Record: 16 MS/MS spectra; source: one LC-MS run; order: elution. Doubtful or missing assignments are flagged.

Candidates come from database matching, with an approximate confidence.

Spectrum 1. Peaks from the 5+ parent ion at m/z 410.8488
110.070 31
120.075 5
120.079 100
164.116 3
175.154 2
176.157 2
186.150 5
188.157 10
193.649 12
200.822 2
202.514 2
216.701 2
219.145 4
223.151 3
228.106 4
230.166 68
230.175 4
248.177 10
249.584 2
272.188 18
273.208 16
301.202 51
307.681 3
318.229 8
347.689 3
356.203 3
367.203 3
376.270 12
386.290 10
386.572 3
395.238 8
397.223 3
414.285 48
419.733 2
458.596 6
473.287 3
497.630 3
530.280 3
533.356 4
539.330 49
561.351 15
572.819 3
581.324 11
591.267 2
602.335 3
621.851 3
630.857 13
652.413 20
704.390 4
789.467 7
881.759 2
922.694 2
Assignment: no reliable match
Neutral mass: 2049.208 Da

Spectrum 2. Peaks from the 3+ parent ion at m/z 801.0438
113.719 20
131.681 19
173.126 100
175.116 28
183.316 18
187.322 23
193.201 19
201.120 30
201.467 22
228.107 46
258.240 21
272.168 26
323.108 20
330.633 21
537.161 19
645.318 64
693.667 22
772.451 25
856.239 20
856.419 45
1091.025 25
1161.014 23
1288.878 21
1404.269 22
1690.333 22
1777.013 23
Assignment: no reliable match
Neutral mass: 2400.110 Da

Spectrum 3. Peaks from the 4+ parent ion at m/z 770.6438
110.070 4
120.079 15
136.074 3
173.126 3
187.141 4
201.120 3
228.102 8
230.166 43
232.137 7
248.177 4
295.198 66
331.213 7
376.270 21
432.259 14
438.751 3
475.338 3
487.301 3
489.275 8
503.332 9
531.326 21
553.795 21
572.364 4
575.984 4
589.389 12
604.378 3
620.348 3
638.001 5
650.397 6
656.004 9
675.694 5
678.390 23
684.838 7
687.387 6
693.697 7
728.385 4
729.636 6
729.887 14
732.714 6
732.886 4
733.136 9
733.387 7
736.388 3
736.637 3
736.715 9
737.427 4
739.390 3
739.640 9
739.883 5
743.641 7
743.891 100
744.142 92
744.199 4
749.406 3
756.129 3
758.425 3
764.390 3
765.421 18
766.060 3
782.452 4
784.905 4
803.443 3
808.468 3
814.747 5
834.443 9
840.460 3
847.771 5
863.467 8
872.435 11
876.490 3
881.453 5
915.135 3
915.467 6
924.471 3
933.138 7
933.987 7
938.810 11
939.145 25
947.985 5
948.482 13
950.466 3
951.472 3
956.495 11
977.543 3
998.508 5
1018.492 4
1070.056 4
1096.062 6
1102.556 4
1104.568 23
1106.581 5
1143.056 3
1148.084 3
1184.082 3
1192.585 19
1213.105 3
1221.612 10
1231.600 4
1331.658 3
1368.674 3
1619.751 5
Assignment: no reliable match
Neutral mass: 3078.546 Da

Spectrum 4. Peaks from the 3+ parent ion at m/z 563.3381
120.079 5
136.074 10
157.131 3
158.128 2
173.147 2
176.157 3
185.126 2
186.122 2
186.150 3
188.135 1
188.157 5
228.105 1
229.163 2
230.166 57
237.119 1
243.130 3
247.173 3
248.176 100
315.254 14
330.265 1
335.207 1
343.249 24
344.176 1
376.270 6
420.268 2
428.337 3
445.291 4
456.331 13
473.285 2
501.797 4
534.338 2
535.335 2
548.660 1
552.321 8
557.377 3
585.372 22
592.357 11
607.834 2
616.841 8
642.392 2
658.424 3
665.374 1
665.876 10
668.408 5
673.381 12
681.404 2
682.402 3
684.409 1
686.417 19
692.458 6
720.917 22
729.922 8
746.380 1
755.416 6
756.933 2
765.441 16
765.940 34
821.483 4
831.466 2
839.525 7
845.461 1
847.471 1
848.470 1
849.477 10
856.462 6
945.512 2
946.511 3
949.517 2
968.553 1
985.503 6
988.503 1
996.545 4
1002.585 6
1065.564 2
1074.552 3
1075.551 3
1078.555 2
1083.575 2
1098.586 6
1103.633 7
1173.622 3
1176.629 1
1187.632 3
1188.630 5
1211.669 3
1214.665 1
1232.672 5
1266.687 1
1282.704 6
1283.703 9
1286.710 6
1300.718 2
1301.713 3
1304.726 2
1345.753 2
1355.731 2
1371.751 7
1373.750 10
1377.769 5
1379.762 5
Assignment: unknown
Neutral mass: 1686.992 Da

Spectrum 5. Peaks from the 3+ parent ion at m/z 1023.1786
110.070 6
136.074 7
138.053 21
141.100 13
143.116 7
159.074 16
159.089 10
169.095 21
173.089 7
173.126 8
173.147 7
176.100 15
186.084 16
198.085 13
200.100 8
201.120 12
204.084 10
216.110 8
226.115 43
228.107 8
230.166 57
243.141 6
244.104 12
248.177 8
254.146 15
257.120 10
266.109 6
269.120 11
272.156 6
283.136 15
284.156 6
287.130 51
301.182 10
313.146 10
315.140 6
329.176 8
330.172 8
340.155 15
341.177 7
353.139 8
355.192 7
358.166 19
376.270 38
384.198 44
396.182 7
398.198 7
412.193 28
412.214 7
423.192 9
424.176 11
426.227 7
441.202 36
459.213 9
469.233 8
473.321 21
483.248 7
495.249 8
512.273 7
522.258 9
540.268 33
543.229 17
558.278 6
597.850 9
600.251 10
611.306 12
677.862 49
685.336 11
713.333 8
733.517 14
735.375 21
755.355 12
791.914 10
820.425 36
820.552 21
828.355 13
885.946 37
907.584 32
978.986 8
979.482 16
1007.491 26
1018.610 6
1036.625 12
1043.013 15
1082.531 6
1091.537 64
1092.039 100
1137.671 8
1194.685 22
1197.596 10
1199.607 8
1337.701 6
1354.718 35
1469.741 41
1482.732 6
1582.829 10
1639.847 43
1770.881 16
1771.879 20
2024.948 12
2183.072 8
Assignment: unidentified
Neutral mass: 3066.514 Da

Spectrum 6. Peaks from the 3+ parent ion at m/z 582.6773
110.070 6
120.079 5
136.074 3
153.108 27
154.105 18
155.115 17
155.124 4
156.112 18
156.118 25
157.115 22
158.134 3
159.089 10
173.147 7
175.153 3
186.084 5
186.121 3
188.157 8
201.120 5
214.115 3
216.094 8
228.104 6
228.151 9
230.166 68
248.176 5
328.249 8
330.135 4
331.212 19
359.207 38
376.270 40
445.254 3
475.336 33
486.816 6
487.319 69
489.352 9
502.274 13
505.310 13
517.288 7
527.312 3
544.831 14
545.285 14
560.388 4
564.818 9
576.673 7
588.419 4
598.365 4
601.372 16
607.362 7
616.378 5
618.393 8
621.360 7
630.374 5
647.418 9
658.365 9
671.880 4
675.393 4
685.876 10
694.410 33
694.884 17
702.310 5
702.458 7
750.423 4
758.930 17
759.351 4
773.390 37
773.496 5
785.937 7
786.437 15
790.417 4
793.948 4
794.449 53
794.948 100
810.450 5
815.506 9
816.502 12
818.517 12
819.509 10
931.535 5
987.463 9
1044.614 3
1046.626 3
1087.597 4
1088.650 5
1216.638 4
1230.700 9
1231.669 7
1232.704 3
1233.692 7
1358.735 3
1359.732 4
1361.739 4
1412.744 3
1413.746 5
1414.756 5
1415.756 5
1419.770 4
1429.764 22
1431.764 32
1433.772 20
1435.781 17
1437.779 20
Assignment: no confident match
Neutral mass: 1745.010 Da

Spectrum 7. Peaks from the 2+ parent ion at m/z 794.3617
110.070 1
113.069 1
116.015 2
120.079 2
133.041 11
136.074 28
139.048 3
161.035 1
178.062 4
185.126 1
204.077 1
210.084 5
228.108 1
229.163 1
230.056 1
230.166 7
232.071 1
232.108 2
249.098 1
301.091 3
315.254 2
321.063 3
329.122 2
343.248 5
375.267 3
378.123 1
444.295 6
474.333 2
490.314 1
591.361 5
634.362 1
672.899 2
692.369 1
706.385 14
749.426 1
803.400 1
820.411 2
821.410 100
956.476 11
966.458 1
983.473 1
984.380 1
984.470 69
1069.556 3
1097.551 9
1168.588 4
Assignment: no reliable match
Neutral mass: 1586.709 Da

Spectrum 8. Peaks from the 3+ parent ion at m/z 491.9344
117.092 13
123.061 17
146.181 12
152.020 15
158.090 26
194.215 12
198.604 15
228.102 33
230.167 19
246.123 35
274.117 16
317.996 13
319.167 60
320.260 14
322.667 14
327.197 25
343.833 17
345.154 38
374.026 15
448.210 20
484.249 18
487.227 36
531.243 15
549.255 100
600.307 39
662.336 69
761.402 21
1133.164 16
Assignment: no confident match
Neutral mass: 1472.781 Da

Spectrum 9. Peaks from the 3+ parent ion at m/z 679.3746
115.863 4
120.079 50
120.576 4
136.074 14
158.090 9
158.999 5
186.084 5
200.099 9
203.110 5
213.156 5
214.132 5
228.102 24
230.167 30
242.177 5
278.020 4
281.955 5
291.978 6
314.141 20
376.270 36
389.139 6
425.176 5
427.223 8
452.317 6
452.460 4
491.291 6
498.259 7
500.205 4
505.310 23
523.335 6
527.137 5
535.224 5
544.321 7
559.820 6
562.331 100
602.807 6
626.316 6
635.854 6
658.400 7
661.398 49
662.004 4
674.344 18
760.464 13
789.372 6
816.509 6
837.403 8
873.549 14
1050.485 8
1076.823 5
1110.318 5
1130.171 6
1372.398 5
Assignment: not identified
Neutral mass: 2035.102 Da

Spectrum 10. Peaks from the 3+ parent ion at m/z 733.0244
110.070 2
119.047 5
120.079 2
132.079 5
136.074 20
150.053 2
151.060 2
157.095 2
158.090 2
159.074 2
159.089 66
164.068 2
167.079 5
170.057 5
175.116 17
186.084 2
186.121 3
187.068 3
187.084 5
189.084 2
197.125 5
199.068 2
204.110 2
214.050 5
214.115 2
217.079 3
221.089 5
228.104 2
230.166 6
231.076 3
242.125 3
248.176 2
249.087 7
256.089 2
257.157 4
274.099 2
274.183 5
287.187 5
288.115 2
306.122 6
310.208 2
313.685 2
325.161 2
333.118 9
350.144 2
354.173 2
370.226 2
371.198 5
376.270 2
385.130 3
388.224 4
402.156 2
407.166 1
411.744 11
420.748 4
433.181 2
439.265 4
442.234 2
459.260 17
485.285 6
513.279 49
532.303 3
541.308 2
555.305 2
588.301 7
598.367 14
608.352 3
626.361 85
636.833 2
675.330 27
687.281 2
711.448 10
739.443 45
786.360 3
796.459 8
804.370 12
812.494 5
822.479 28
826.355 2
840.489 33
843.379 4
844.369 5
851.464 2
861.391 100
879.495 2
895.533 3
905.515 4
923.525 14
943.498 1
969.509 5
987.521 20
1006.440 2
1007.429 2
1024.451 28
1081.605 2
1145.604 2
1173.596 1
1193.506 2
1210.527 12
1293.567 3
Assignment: no reliable match
Neutral mass: 2196.051 Da

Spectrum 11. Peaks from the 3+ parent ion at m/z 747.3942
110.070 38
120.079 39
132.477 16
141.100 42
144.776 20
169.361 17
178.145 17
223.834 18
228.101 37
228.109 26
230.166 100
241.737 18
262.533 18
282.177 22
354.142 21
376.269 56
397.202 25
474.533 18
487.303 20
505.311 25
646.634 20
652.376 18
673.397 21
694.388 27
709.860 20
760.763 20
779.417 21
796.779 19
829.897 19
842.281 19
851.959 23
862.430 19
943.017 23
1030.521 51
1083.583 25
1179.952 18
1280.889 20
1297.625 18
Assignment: unknown
Neutral mass: 2239.161 Da

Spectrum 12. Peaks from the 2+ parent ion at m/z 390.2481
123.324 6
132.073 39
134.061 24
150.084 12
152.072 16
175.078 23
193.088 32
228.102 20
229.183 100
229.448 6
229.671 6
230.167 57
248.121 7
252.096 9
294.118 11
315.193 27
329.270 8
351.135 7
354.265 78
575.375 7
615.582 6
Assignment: no peptide assigned
Neutral mass: 778.482 Da

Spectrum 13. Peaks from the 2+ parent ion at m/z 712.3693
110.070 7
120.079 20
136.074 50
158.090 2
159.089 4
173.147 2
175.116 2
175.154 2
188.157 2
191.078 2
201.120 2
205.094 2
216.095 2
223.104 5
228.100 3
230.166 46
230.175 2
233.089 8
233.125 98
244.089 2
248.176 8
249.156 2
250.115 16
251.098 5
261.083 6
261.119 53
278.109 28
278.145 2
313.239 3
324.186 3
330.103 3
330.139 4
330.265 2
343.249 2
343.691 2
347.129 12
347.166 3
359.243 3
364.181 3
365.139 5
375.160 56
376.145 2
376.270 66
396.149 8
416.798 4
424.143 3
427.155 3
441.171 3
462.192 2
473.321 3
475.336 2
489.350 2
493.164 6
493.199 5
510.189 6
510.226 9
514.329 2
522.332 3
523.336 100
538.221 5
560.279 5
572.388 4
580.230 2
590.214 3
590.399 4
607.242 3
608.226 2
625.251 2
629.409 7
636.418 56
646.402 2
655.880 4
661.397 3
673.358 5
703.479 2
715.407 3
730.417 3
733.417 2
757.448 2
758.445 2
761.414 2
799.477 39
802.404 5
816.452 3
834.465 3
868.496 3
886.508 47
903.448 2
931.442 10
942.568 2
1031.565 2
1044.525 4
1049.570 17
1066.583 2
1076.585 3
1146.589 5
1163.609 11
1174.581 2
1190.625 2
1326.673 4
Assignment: no confident match
Neutral mass: 1422.724 Da

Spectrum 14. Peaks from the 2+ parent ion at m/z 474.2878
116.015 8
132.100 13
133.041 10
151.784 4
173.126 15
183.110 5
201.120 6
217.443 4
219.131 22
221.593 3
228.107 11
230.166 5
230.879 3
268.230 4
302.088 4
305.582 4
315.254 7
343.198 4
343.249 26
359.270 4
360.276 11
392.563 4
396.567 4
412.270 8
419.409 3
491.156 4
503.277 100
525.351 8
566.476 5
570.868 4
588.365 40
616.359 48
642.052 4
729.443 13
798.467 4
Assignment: unidentified
Neutral mass: 946.561 Da

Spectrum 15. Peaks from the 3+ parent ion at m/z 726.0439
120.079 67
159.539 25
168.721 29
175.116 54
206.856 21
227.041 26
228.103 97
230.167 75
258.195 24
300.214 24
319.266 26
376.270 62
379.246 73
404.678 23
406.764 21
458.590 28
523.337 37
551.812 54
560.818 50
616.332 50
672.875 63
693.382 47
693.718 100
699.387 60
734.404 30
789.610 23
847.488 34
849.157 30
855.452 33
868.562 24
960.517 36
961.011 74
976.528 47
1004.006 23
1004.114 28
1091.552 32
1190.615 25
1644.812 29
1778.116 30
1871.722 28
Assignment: none found
Neutral mass: 2175.110 Da

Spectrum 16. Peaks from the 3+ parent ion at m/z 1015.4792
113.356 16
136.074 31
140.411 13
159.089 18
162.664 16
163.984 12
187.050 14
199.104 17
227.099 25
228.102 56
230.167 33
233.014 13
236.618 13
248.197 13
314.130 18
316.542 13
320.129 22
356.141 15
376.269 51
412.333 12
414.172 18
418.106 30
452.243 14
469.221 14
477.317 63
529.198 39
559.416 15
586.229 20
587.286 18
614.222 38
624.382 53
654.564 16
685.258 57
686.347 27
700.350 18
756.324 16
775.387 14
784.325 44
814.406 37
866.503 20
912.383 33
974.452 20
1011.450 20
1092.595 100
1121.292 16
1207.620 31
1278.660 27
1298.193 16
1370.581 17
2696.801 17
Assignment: no confident match
Neutral mass: 3043.416 Da

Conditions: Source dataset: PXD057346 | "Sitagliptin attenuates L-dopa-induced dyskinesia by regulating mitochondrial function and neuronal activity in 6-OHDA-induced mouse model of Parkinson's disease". Source species: Mus musculus. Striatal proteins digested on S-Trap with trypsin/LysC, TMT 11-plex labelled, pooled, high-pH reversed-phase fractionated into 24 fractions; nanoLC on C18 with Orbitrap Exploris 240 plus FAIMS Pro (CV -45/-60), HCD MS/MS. Digestion: trypsin. Instrument and fragmentation method: Orbitrap Exploris 240, HCD.